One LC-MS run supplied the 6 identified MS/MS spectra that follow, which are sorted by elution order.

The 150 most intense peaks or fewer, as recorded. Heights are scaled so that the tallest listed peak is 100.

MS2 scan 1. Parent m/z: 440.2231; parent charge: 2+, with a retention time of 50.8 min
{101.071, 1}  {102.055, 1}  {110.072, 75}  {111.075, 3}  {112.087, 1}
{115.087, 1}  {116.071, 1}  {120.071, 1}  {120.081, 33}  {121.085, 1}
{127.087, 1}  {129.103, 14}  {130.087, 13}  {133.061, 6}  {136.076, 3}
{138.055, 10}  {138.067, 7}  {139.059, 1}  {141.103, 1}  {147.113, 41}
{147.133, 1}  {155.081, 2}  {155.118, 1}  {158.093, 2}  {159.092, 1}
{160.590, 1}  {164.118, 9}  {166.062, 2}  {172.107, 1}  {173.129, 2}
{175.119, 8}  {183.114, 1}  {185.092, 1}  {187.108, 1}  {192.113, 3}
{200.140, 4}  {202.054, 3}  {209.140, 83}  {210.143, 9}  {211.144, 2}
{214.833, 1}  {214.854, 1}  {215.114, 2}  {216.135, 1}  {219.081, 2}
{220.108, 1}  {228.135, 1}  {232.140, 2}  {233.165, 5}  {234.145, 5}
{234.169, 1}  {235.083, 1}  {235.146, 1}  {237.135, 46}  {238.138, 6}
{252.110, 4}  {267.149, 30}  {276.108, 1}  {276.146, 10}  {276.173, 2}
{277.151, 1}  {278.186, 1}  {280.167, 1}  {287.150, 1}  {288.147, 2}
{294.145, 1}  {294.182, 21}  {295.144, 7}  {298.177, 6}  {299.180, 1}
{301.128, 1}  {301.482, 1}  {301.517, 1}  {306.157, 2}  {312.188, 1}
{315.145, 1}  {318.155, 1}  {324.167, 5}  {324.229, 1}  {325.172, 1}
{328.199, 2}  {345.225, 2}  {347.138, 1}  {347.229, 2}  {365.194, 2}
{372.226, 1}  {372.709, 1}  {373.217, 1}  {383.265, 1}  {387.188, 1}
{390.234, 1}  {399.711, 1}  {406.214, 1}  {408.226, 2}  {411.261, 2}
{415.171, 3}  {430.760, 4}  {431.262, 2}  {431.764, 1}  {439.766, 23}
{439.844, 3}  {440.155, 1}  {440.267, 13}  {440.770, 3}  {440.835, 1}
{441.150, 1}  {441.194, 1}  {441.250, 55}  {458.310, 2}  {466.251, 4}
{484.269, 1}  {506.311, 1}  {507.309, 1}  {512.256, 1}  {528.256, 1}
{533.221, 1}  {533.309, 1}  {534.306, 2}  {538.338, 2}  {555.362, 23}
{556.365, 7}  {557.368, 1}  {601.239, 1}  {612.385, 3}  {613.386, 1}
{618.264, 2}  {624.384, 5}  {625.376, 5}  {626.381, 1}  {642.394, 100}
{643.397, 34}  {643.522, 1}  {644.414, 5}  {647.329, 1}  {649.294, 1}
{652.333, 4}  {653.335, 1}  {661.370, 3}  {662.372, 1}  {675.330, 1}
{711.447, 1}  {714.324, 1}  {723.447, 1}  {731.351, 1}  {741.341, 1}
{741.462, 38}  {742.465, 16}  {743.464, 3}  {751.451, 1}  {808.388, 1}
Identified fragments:
101.07 → imm(Q)
129.10 → y1-H2O
130.09 → y1-NH3
147.11 → y1
155.08 → b2-CH4SO
159.09 → imm(W)
216.14 → y2-H2O
219.08 → b2
234.15 → y2
235.15 → y2 isotope
347.14 → b3
347.23 → y3
408.23 → precursor-CH4SO 2+
533.22 → b4
533.31 → y4
661.37 → y5
662.37 → y5 isotope
Top candidate: AM[Oxidation]QWISK 90%
Mass error: -0.4 ppm
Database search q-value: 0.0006

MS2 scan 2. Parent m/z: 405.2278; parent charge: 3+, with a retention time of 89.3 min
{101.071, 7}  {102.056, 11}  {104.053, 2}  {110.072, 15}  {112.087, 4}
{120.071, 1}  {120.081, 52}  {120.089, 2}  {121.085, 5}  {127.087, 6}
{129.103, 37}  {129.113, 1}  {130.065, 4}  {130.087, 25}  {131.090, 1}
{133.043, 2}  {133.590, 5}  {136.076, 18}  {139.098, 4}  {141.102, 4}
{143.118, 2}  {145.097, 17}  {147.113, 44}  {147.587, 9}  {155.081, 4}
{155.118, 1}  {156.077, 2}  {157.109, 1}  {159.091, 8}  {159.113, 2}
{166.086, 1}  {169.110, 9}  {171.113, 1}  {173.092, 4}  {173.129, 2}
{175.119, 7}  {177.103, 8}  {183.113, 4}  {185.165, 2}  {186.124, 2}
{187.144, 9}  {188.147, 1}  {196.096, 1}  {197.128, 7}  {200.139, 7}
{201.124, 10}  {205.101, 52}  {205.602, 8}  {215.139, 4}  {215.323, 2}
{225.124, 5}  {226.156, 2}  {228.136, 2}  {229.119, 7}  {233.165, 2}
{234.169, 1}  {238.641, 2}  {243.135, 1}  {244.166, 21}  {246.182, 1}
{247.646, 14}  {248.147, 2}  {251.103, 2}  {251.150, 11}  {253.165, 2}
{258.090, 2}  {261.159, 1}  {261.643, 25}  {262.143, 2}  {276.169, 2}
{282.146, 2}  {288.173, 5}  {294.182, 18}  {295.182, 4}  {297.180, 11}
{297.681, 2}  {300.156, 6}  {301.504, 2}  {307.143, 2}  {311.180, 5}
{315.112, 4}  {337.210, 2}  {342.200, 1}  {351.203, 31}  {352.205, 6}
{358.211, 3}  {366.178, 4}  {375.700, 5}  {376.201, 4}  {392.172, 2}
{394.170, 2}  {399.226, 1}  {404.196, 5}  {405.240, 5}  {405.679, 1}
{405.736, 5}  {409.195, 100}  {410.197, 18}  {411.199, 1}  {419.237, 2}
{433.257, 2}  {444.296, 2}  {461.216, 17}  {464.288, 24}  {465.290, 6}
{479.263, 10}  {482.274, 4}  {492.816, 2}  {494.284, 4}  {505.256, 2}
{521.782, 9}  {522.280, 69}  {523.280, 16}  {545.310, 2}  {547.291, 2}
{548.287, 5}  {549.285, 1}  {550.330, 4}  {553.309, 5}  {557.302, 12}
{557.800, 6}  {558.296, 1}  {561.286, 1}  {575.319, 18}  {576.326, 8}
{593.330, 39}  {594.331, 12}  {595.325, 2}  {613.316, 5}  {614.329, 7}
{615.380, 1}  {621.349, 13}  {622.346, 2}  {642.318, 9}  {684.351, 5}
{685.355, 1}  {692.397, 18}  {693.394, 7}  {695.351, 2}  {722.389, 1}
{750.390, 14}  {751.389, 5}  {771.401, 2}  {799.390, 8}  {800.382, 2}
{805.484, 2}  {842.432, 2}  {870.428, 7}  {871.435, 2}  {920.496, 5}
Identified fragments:
102.06 → imm(E)
110.07 → imm(H)
112.09 → imm(R-NH3)
120.08 → imm(F)
121.09 → imm(F) isotope
129.10 → y1-H2O
129.11 → a1
130.09 → y1-NH3
131.09 → y1-NH3 isotope
143.12 → internal-LG-CO
147.11 → y1
147.59 → b2 2+
171.11 → internal-LG
196.10 → b3-H2O 2+
201.12 → internal-DL-CO
205.10 → b3 2+
205.60 → b3 2+ isotope
215.14 → internal-EL-CO
225.12 → internal-EL-H2O
229.12 → internal-DL
243.14 → internal-EL
261.64 → b4 2+
262.14 → b4 2+ isotope
276.17 → y2-H2O
282.15 → internal-ELG-H2O
294.18 → y2
300.16 → internal-ELG
311.18 → b5 2+
342.20 → internal-LVE
351.20 → y3
352.21 → y3 isotope
366.18 → internal-HDL
375.70 → b6 2+
376.20 → b6 2+ isotope
392.17 → b3-NH3
399.23 → precursor-H2O 3+
409.20 → b3
410.20 → b3 isotope
411.20 → b3 2nd isotope
464.29 → y4
465.29 → y4 isotope
494.28 → a4
505.26 → b4-NH3
522.28 → b4
523.28 → b4 isotope
575.32 → y5-H2O
576.33 → y5-H2O isotope
593.33 → y5
594.33 → y5 isotope
621.35 → b5
692.40 → y6
693.39 → y6 isotope
750.39 → b6
751.39 → b6 isotope
805.48 → y7
920.50 → b8
Top candidate: RHDLVELGFK 99%
Mass error: +0.1 ppm
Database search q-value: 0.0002

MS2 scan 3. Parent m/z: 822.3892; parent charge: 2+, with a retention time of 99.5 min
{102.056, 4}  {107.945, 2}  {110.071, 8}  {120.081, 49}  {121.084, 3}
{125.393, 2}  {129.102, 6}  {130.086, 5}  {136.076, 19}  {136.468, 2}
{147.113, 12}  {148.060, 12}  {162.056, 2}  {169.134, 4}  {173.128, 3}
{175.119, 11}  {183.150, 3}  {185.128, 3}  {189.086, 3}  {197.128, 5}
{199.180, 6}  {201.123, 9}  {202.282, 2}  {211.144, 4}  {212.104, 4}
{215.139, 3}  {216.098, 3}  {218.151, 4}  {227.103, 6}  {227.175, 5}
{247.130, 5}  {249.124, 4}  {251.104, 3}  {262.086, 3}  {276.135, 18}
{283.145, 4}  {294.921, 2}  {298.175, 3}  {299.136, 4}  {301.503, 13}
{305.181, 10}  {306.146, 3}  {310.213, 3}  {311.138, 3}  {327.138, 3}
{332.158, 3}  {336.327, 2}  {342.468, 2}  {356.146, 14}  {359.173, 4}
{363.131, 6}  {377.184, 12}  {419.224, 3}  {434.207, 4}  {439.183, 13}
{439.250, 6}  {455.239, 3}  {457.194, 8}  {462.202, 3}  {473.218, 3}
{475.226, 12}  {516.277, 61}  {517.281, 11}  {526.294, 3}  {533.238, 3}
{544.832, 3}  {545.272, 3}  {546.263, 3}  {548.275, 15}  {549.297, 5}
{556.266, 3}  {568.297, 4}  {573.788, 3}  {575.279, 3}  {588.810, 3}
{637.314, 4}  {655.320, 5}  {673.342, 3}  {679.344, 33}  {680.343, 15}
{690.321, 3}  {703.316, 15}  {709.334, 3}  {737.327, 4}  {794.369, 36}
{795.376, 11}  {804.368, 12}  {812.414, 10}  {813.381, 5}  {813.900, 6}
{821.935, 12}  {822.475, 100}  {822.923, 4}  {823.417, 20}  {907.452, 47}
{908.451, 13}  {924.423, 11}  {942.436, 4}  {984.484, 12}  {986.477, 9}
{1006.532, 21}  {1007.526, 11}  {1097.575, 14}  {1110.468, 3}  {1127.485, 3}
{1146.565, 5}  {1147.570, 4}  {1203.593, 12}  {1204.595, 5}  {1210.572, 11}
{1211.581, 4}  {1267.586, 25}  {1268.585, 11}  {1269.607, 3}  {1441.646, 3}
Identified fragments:
120.08 → imm(F)
121.08 → imm(F) isotope
129.10 → y1-H2O
130.09 → y1-NH3
136.08 → imm(Y)
147.11 → y1
201.12 → y2-NH3
212.10 → internal-PN
216.10 → internal-TGG
218.15 → y2
249.12 → internal-FT
262.09 → internal-GGM[Oxidation]
276.14 → b3
299.14 → internal-PNS
305.18 → y3
306.15 → internal-GFT
359.17 → b4-H2O
363.13 → internal-TGGM[Oxidation]
377.18 → b4
419.22 → y4
434.21 → b5
462.20 → internal-YPNS
473.22 → b6-H2O
475.23 → internal-M[Oxidation]VID
516.28 → y5
517.28 → y5 isotope
679.34 → y6
680.34 → y6 isotope
709.33 → a8
737.33 → b8
794.37 → y7
795.38 → y7 isotope
813.38 → precursor-H2O 2+
907.45 → y8
908.45 → y8 isotope
1006.53 → y9
1210.57 → y11
1211.58 → y11 isotope
1267.59 → y12
1268.59 → y12 isotope
Top candidate: AGFTGGM[Oxidation]VIDYPNSAK 99%
Mass error: -1.4 ppm
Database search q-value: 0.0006

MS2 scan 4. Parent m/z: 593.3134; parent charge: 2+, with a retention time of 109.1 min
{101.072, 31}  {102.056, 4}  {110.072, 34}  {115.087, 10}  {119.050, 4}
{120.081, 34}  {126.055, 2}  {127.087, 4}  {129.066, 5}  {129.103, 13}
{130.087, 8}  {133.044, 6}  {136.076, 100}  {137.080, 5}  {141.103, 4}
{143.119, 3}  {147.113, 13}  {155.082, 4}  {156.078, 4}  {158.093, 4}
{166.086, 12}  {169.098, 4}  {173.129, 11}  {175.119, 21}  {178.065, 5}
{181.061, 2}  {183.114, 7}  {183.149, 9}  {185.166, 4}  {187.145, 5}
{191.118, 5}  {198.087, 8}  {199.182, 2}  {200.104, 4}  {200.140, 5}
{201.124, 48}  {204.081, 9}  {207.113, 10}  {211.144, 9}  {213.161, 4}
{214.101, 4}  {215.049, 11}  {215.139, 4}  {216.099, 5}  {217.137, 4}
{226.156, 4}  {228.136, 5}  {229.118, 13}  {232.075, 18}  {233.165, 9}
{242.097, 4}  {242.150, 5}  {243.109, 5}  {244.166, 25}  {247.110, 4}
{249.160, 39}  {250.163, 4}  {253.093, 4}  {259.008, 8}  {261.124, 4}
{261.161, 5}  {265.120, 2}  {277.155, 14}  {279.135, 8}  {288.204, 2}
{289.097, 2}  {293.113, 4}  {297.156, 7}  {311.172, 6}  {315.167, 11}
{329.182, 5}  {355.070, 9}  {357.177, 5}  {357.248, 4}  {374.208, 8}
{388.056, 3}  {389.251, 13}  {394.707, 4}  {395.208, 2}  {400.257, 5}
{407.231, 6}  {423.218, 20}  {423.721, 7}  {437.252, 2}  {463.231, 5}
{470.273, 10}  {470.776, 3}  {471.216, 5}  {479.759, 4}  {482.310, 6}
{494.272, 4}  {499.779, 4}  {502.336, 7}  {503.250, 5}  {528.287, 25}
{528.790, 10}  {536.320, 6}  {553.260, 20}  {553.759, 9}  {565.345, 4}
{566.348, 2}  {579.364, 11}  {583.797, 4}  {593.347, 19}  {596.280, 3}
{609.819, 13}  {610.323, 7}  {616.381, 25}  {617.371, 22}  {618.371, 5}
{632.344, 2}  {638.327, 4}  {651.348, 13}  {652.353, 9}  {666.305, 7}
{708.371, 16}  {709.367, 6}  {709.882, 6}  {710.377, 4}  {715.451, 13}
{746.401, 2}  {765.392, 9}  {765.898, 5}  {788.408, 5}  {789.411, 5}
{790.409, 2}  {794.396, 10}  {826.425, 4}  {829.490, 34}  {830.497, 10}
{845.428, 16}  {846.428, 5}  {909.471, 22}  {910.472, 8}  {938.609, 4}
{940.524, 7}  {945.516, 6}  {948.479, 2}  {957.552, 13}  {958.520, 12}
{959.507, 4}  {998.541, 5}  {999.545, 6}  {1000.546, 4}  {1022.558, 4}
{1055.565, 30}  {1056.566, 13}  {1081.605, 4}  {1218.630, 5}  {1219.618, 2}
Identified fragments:
102.06 → imm(E)
129.10 → y1-H2O
130.09 → y1-NH3
136.08 → imm(Y)
137.08 → imm(Y) isotope
147.11 → y1
226.16 → y2-H2O
244.17 → y2
249.16 → a2
250.16 → a2 isotope
277.16 → b2
374.21 → internal-PLY
407.23 → y3
503.25 → internal-LYEP
617.37 → y5
618.37 → y5 isotope
746.40 → y6
909.47 → y7
910.47 → y7 isotope
1022.56 → y8
Top candidate: YLYEPLYPK 99%
Mass error: +0.4 ppm
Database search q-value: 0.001
Probably co-isolated: DLQNVNITLR [z=2] - y1 175.12, b2 229.12, y2 288.20, b3 357.18, y3 389.25, y4 502.34, y5 616.38, y6 715.45, y7 829.49, y8 957.55

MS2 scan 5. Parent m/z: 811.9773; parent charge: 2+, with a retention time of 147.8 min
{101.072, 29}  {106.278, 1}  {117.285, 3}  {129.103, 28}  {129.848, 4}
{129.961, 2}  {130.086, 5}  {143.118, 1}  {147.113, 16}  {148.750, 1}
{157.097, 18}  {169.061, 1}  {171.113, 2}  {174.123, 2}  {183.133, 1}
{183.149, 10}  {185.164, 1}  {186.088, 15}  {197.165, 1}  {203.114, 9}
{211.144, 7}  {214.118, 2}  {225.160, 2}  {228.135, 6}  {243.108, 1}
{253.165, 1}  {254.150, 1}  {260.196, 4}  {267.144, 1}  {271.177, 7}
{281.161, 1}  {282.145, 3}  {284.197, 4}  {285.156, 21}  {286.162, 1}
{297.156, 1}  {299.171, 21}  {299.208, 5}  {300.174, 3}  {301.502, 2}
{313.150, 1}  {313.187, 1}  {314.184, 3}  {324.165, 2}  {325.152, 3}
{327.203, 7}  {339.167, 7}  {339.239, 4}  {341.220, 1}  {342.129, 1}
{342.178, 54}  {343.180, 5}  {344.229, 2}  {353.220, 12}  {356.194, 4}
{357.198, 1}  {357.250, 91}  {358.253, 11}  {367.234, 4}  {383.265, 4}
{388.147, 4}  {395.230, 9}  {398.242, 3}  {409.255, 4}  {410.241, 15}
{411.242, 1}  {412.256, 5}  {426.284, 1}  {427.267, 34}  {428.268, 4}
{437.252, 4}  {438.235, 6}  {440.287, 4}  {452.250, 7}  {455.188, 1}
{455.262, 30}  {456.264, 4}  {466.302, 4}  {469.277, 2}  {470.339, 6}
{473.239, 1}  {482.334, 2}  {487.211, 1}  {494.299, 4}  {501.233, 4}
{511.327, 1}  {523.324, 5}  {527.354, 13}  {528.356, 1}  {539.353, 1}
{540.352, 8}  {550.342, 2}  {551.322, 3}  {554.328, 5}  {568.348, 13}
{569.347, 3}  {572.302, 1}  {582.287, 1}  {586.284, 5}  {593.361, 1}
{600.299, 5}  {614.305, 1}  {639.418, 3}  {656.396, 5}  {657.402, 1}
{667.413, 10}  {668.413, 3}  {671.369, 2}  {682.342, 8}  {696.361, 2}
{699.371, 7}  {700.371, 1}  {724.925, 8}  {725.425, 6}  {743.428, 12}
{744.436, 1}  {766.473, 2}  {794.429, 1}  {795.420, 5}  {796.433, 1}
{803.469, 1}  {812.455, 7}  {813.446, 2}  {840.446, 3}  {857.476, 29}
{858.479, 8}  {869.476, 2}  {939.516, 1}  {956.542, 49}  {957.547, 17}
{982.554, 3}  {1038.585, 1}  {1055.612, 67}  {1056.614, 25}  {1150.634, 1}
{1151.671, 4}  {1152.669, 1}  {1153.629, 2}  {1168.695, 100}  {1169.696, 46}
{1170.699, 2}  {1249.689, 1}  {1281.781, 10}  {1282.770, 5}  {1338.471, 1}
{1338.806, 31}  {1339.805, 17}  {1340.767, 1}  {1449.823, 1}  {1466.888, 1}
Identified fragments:
101.07 → imm(Q)
129.10 → a2
130.09 → y1-NH3
143.12 → internal-GI-CO
147.11 → y1
157.10 → b2
171.11 → internal-GI
183.15 → internal-IP-CO
186.09 → internal-QG
211.14 → internal-IP
214.12 → internal-VN
228.14 → internal-VQ
260.20 → y2
267.14 → b3-H2O
284.20 → internal-GII
285.16 → b3
286.16 → b3 isotope
299.17 → internal-QGI
300.17 → internal-QGI isotope
313.19 → internal-VVN
314.18 → a4
324.17 → b4-H2O
325.15 → b4-NH3
339.24 → y3-H2O
342.18 → b4
343.18 → b4 isotope
357.25 → y3
358.25 → y3 isotope
383.27 → internal-GIIV
388.15 → internal-NSEG
398.24 → internal-VQGI
412.26 → internal-QGII
427.27 → a5
428.27 → a5 isotope
437.25 → b5-H2O
438.24 → b5-NH3
455.26 → b5
456.26 → b5 isotope
470.34 → y4
527.35 → y5
528.36 → y5 isotope
540.35 → a6
550.34 → b6-H2O
551.32 → b6-NH3
568.35 → b6
569.35 → b6 isotope
639.42 → a7
656.40 → y6
657.40 → y6 isotope
667.41 → b7
668.41 → b7 isotope
724.93 → y14-H2O 2+
725.43 → y14-H2O 2+ isotope
743.43 → y7
744.44 → y7 isotope
766.47 → b8
803.47 → precursor-NH3 2+
840.45 → y8-NH3
857.48 → y8
858.48 → y8 isotope
939.52 → y9-NH3
956.54 → y9
957.55 → y9 isotope
1038.59 → y10-NH3
1055.61 → y10
1056.61 → y10 isotope
1151.67 → y11-NH3
1152.67 → y11-NH3 isotope
1153.63 → b12
1168.70 → y11
1169.70 → y11 isotope
1170.70 → y11 2nd isotope
1249.69 → b13-NH3
1281.78 → y12
1338.81 → y13
1339.81 → y13 isotope
1449.82 → y14-NH3
Top candidate: GVQGIIVVNSEGIPIK 99%
Mass error: -0.2 ppm
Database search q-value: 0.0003

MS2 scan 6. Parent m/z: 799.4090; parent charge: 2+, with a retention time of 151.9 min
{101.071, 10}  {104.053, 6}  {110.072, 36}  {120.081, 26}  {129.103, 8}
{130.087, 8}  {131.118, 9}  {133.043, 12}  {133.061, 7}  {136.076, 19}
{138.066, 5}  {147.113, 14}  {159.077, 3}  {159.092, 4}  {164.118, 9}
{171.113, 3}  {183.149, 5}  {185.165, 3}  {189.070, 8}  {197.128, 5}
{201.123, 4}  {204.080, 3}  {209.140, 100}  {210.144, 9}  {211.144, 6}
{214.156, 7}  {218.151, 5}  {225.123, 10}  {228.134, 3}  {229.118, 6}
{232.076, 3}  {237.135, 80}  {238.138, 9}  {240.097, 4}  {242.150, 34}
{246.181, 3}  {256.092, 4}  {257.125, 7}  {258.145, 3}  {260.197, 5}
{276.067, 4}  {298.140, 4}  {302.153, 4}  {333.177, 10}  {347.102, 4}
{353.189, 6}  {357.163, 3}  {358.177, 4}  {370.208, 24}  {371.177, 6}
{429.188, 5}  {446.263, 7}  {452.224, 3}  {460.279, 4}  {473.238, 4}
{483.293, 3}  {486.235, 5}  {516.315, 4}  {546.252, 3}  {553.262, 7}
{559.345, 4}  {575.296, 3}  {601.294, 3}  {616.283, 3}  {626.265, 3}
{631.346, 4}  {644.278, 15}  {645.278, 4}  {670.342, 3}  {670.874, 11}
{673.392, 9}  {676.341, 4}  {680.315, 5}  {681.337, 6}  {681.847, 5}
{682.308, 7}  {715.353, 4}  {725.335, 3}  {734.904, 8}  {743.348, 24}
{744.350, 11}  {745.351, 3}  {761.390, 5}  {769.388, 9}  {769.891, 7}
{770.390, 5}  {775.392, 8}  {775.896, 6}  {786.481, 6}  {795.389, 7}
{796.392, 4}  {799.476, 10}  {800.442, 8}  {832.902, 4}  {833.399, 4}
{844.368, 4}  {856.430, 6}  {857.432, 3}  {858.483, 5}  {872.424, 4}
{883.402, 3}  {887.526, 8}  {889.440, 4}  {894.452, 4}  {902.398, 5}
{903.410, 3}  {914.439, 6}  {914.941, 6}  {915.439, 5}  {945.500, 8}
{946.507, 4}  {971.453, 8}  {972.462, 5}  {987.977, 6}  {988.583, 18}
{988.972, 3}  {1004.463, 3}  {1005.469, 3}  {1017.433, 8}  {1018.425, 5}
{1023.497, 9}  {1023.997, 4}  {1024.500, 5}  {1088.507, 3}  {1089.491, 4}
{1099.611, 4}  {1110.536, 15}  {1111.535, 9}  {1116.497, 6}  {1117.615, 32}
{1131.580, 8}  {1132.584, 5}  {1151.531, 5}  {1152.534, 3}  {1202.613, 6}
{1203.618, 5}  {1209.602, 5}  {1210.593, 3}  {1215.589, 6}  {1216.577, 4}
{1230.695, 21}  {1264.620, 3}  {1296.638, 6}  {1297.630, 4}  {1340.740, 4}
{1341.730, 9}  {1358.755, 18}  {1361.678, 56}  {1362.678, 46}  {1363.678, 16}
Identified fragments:
101.07 → imm(Q)
110.07 → imm(H)
120.08 → imm(F)
129.10 → y1-H2O
130.09 → y1-NH3
147.11 → y1
159.09 → imm(W)
209.14 → a2
210.14 → a2 isotope
237.14 → b2
238.14 → b2 isotope
246.18 → y2
460.28 → y4
473.24 → internal-PLFD
575.30 → y5
601.29 → internal-PLFDQ
681.34 → y11 2+
761.39 → y6
872.42 → y7-NH3
889.44 → y7
1004.46 → y8
1005.47 → y8 isotope
1023.50 → b8
1024.50 → b8 isotope
1151.53 → y9
1152.53 → y9 isotope
1264.62 → y10
1361.68 → y11
1362.68 → y11 isotope
1363.68 → y11 2nd isotope
Top candidate: HVPLFDQWDDVVK 90%
Mass error: +6.1 ppm
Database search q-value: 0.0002

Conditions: A survey of the proteomes of about 100 taxonomically diverse organisms from all kingdoms of life (bacteria, archaea, protists, fungi, plants, animals), measured with one standardized workflow using a microstructured chromatography column. Eukaryotic digests were split into 8 high-pH reversed-phase fractions, while prokaryotes were measured as single runs. The data are used to compare proteome composition across species and to train peptide property prediction. Conditions of this sample: organism: Gallus gallus; fraction: high-pH fraction 7. Digestion: trypsin. Setup: Q Exactive, HCD.